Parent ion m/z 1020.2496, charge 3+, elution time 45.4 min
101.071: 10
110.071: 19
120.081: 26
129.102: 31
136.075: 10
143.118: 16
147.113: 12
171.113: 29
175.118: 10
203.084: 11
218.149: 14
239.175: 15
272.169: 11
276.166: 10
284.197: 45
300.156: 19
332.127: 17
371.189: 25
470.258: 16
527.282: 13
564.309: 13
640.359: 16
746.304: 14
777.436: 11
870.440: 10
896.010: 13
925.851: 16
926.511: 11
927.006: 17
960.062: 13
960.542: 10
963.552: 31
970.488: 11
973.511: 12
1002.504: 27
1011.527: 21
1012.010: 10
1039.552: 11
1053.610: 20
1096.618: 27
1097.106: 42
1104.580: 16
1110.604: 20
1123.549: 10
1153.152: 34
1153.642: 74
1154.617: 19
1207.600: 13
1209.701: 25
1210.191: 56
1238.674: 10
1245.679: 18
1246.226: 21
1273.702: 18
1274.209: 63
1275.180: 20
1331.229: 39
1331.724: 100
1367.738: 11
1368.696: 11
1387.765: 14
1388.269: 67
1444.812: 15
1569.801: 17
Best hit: VAILDGAILSADEIRAIGELPPRDQ[+0.9840]LLAK [unlikely, 35%]
Ions assigned:
101.071: 10 (?)
110.071: 19 (?)
120.081: 26 (?)
129.102: 31 (y1-H2O)
136.075: 10 (?)
143.118: 16 (a2)
147.113: 12 (y1)
171.113: 29 (b2)
175.118: 10 (?)
203.084: 11 (?)
218.149: 14 (y2)
239.175: 15 (?)
272.169: 11 (?)
276.166: 10 (?)
284.197: 45 (b3)
300.156: 19 (internal IGE)
332.127: 17 (?)
371.189: 25 (?)
470.258: 16 (?)
527.282: 13 (?)
564.309: 13 (?)
640.359: 16 (b7)
746.304: 14 (?)
777.436: 11 (?)
870.440: 10 (?)
896.010: 13 (?)
925.851: 16 (y26(3+))
926.511: 11 (?)
927.006: 17 (?)
960.062: 13 (?)
960.542: 10 (y17(2+))
963.552: 31 (?)
970.488: 11 (?)
973.511: 12 (?)
1002.504: 27 (?)
1011.527: 21 (?)
1012.010: 10 (?)
1039.552: 11 (?)
1053.610: 20 (?)
1096.618: 27 (?)
1097.106: 42 (y20(2+))
1104.580: 16 (?)
1110.604: 20 (?)
1123.549: 10 (?)
1153.152: 34 (?)
1153.642: 74 (y21(2+))
1154.617: 19 (?)
1207.600: 13 (?)
1209.701: 25 (?)
1210.191: 56 (y22(2+))
1238.674: 10 (?)
1245.679: 18 (?)
1246.226: 21 (?)
1273.702: 18 (?)
1274.209: 63 (y24(2+))
1275.180: 20 (?)
1331.229: 39 (?)
1331.724: 100 (y25(2+))
1367.738: 11 (?)
1368.696: 11 (?)
1387.765: 14 (?)
1388.269: 67 (y26(2+))
1444.812: 15 (y27(2+))
1569.801: 17 (?)

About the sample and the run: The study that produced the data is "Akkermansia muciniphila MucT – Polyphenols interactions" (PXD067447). Species sampled: Akkermansia muciniphila ATCC BAA-835. Recorded for this sample: strain: MucT (ATCC BAA-835); material: cells; medium: basal medium; treatment: vehicle control; time: 12 h. Protease used: trypsin. Tandem mass spectra were obtained on Orbitrap Exploris 480 by means of HCD fragmentation.